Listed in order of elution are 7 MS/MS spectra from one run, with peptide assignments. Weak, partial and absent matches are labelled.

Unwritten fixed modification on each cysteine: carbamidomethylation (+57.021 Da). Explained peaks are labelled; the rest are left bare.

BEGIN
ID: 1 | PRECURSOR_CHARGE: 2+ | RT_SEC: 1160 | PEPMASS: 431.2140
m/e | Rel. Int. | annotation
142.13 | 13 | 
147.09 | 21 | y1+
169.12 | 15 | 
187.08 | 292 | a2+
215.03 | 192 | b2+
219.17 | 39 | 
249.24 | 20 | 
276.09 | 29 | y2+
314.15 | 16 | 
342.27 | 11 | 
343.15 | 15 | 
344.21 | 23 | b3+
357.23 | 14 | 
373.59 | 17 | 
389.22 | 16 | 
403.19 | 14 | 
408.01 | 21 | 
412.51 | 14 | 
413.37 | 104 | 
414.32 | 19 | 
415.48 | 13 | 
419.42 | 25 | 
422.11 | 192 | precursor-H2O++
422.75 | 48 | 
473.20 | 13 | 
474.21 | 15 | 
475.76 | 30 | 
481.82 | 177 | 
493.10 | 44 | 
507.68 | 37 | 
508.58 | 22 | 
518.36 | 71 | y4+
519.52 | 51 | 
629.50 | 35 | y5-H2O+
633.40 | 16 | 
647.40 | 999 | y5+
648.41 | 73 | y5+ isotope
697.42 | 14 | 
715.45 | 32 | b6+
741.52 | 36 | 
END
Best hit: DVEELQ(+0.98)K
How sure: near certain
Theoretical neutral mass: 860.4127 Da
Error: +0.8 ppm
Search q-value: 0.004

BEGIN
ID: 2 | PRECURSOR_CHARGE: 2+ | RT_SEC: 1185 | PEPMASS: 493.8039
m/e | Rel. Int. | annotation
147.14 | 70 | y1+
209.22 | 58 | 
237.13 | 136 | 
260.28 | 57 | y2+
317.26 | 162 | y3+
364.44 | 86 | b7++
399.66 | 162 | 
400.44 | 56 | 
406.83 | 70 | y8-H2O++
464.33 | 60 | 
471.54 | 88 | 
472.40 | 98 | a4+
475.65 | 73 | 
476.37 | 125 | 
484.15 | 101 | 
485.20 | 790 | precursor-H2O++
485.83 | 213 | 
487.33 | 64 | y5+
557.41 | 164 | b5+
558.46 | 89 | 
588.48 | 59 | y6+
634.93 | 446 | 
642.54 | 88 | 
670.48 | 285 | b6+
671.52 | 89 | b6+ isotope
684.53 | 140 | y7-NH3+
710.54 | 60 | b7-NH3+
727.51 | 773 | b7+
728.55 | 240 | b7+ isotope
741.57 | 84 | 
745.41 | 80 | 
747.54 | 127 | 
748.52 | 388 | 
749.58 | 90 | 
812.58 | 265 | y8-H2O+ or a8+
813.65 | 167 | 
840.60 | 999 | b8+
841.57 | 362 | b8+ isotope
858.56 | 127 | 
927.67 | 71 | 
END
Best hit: REITGLGLK
How sure: near certain
Theoretical neutral mass: 985.5920 Da
Error: +1.2 ppm
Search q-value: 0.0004

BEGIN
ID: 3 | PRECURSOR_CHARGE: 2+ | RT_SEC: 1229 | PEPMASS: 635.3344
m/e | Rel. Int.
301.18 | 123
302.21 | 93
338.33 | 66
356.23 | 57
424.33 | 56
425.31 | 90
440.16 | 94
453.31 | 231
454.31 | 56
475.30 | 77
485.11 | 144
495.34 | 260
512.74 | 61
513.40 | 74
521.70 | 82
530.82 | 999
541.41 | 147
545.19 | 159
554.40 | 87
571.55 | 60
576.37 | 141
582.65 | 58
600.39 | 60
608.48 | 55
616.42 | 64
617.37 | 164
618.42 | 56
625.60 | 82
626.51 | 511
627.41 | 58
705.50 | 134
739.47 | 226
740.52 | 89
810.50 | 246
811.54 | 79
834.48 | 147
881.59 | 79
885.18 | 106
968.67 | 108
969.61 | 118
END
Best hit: unassigned

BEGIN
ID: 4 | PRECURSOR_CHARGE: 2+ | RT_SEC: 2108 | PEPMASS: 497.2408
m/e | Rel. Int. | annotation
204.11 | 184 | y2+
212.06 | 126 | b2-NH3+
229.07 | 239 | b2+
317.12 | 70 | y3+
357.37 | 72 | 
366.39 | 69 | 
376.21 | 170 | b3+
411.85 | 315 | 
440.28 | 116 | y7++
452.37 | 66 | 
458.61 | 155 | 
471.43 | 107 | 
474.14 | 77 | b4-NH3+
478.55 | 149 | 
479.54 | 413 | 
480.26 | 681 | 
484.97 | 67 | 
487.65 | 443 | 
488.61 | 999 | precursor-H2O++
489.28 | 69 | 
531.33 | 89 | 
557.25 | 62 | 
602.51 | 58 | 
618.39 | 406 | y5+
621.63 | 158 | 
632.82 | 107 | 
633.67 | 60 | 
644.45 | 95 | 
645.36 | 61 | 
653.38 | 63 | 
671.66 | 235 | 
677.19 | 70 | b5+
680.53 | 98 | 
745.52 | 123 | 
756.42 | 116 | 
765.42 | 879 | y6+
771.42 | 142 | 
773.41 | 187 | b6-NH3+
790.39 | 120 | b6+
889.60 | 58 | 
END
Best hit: NNFDWIGK
How sure: near certain
Theoretical neutral mass: 992.4716 Da
Error: -4.6 ppm
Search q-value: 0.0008

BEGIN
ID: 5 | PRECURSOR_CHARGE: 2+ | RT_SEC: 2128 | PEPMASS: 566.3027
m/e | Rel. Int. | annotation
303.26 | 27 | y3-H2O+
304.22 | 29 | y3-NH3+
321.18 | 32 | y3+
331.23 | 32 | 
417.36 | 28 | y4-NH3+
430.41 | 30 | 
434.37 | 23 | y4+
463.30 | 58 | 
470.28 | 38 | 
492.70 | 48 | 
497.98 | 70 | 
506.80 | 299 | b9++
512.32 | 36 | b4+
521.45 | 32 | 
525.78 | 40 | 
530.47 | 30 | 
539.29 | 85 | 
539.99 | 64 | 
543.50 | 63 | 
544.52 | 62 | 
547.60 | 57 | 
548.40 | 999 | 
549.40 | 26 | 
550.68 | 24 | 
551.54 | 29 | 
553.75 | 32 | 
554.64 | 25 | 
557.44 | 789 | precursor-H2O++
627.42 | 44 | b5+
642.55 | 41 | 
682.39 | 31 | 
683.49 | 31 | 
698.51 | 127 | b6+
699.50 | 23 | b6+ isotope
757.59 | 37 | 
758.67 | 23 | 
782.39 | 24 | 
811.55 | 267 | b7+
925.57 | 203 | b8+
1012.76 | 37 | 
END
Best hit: LRIEDALNST
How sure: near certain
Theoretical neutral mass: 1130.5932 Da
Error: -2.0 ppm
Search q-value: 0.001

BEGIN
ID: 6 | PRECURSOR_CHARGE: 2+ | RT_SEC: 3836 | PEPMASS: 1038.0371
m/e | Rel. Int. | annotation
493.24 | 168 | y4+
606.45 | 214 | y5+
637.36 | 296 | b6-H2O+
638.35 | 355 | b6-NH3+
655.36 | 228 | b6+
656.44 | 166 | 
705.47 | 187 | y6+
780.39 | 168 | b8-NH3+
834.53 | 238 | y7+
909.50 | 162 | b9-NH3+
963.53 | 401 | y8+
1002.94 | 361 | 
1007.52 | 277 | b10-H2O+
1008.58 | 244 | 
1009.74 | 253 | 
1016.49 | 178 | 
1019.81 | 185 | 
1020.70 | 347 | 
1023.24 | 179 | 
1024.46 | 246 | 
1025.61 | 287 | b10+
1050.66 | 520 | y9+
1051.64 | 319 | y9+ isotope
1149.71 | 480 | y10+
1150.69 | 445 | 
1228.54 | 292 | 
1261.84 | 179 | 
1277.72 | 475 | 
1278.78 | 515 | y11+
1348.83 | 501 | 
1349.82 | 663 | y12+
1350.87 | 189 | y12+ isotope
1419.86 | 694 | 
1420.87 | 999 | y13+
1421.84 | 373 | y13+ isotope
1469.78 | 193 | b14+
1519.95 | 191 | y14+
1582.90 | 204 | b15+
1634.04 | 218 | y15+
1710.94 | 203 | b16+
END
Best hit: EAQLNVAAQ(+0.98)VSEEVLQFAK
How sure: likely
Lower-ranked matches: EAQLN(+0.98)VAAQVSEEVLQFAK (long shot)
Positional isomers that this scan does not fully resolve.

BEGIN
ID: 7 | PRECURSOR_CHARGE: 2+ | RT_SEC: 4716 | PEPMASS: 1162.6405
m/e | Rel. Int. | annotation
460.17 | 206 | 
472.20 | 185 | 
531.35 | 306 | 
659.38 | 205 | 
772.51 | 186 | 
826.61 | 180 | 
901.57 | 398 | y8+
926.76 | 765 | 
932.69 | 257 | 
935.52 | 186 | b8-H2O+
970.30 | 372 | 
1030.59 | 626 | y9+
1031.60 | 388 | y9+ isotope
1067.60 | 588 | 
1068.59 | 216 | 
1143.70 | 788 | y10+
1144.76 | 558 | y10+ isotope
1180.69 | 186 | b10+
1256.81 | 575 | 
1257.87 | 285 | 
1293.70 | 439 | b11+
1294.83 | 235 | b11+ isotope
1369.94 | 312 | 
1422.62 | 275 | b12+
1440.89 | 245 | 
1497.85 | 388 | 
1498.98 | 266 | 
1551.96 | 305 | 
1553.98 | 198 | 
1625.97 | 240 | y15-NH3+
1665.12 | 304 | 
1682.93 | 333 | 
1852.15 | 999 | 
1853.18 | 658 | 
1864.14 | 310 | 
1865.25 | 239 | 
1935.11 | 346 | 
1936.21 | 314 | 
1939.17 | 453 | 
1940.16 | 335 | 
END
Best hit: WLSFFSGKVQLELTGRGIER selected as M+1
How sure: likely
Lower-ranked matches: PSEIPGVEQMIGLFINTIPIR (long shot)
Another sequence also explains some of the peaks.

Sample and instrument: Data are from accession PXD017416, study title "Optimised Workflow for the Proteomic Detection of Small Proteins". The sample is from Bacillus subtilis subsp. subtilis str. 168. It compares small protein enrichment on small-pore solid phase material, alternative proteases to trypsin (Lys-C, Arg-C, chymotrypsin) and a proteogenomic search database, and applies the protocol to cells grown under 14 conditions. Experimental condition: strain: 168 trp+; material: cells (intracellular proteins); extract: Lys-C digest; method: LTQ Orbitrap Elite, CID. Enzyme used for proteolysis: trypsin. Fragmentation was done with CID. Expect fragment mass errors of up to 0.5 m/z.